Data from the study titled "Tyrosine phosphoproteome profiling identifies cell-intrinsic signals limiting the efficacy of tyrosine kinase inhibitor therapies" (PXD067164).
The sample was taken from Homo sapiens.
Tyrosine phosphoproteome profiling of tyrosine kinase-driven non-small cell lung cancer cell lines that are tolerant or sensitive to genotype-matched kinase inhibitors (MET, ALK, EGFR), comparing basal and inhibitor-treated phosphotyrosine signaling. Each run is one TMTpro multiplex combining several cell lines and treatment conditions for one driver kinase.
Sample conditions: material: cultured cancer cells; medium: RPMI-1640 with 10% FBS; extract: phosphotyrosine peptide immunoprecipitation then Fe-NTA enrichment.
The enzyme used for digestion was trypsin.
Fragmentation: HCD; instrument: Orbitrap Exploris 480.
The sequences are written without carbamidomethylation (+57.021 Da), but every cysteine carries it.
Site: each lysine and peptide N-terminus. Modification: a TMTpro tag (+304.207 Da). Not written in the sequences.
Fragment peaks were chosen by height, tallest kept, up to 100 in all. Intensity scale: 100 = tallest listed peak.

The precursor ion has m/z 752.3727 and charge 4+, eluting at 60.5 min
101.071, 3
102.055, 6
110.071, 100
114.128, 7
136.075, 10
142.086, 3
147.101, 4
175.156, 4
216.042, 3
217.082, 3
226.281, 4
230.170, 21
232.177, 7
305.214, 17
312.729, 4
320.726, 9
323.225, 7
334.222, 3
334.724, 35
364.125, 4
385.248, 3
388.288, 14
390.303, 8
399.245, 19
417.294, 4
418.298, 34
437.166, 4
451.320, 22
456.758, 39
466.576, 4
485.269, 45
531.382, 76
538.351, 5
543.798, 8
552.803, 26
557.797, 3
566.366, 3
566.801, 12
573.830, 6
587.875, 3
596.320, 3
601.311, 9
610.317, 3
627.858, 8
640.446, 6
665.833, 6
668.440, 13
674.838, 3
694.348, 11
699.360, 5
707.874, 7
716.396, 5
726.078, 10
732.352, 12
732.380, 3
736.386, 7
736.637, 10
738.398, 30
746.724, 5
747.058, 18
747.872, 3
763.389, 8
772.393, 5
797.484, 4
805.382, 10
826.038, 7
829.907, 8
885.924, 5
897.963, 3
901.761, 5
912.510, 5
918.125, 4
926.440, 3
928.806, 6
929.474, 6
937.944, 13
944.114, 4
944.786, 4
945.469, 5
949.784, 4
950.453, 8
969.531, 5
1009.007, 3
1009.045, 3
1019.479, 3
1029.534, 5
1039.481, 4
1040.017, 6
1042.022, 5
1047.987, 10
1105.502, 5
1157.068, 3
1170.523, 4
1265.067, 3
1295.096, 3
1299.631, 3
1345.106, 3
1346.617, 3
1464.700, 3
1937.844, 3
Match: IIHEDGYSEDECKQY(ph)K
Certainty: very strong
PTMs: phosphorylation on Y15; Bond coverage: 14 of 15; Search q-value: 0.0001; Organism: Homo sapiens; Observed mass: 3005.462 Da
Peak assignments:
101.071 immonium Q
102.055 immonium E
110.071 immonium H
136.075 immonium Y
216.042 immonium Y(ph)
217.082 int SE
305.214 cleaved tag
334.724 b3^2
390.303 a1
399.245 b4^2
418.298 b1
437.166 int GYSE
451.320 y1
456.758 b5^2
485.269 b6^2
531.382 b2
557.797 b7-H2O^2
566.801 b7^2
601.311 b8-H2O^2
610.317 b8^2
627.858 y4^2
640.446 a3
665.833 b9-H2O^2
668.440 b3
674.838 b9^2
694.348 y2
699.360 y5-NH3^2
707.874 y5^2
732.352 b10^2
747.872 prec-H2O^4
763.389 y6-H2O^2
772.393 y6^2
797.484 b4
805.382 y3-NH3
826.038 y14^3
829.907 y7^2
912.510 b5
937.944 y9^2
969.531 b6
1019.479 y10^2
1039.481 y11-NH3^2
1047.987 y11^2
1105.502 y12^2
1157.068 b14^2
1295.096 y15^2